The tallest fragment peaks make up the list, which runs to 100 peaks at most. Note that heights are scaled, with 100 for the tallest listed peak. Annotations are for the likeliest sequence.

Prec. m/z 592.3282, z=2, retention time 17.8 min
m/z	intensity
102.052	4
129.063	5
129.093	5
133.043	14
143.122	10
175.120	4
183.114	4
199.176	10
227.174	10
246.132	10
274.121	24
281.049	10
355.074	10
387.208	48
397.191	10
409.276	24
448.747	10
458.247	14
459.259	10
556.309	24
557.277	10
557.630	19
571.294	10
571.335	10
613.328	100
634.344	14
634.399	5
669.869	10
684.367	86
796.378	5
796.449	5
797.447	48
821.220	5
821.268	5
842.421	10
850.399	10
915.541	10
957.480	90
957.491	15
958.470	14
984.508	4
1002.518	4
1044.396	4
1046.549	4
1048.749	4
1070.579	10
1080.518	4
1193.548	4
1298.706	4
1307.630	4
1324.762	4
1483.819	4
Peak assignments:
y5 459.259
y6 556.309
y7 613.328
y8 684.367
y9 797.447
y10 957.480
y11 1070.579
b2 227.174
b3 387.208
b5 571.335
internal LC[+57.0215] 274.121
imm C(cam) 133.043
Rank 1: ILC[+57.0215]LAGPPGTGK
Confidence: 0.99
Elemental formula: C52H90N14O15S; Theoretical neutral mass: 1182.6431 Da; Matched intensity: 60%; Backbone bonds with an ion: 7 of 11; Order not fixed by the main ion series: P8-K12

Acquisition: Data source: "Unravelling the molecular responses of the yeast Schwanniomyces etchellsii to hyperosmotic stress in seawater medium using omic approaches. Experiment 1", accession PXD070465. Experimental condition: organism: Schwanniomyces etchellsii; strain: CECT 11406; material: yeast cells. Protease for the digest: trypsin. MS/MS acquired on TripleTOF 6600+.